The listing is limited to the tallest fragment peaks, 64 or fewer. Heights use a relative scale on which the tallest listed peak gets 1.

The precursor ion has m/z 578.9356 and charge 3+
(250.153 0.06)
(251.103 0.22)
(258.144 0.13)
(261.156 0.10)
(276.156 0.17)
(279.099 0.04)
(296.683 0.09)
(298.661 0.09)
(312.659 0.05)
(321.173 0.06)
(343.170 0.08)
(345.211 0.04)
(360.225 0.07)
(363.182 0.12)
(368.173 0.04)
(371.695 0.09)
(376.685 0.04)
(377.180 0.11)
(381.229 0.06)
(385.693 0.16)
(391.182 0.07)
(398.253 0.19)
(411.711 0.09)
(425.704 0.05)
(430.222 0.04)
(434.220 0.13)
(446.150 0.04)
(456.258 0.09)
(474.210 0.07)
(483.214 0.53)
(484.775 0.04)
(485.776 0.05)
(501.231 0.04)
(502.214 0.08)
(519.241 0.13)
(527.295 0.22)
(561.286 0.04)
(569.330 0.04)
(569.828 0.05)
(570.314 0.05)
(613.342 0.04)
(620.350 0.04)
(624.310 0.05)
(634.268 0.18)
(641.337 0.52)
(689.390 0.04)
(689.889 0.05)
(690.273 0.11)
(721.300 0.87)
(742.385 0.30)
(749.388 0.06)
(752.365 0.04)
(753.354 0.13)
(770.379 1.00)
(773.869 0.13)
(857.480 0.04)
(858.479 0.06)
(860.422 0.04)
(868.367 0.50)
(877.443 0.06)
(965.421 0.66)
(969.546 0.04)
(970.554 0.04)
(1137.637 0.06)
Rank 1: ADRLANEPFSDQDEK
Assignment confidence: 0.99
PTMs: none | Elemental formula: C72H111N21O29 | Calculated monoisotopic mass: 1733.7857 Da | Error: -0.4 ppm | Backbone bonds with an ion: 11 of 14 | Precursor neutral mass: 1733.785 Da | Specificity: one end was not made by the enzyme | Order taken from the database: A1-R3, E14-K15
Peaks accounted for: y2-H2O (258.144), y2 (276.156), b6-NH3++ (312.659), b6++ (321.173), b3 (343.170), b7-H2O++ (376.685), b7-NH3++ (377.180), b7++ (385.693), y3 (391.182), b8-NH3++ (425.704), b8++ (434.220), int. SDQD (446.150), b4 (456.258), y8-H2O++ (474.210), y8++ (483.214), y4-H2O (501.231), y4-NH3 (502.214), y4 (519.241), b5 (527.295), a6 (613.342), b6-NH3 (624.310), y5 (634.268), b6 (641.337), int. PFSDQD (690.273), y6 (721.300), a7 (742.385), b7-H2O (752.365), b7-NH3 (753.354), b7 (770.379), y7 (868.367), y8 (965.421)

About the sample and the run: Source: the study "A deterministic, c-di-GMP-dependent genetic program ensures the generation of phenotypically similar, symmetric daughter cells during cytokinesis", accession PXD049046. Source organism: Myxococcus xanthus. Sample conditions: material: cells; treatment: biotin 100 µM and cephalexin 35 µg/ml; time: 4 h; medium: 1% CTT liquid medium; extract: streptavidin enrichment of biotinylated proteins, on-bead tryptic digest. Proteolytic enzyme: trypsin. Mass spectrometer Orbitrap Exploris 480, fragmentation HCD.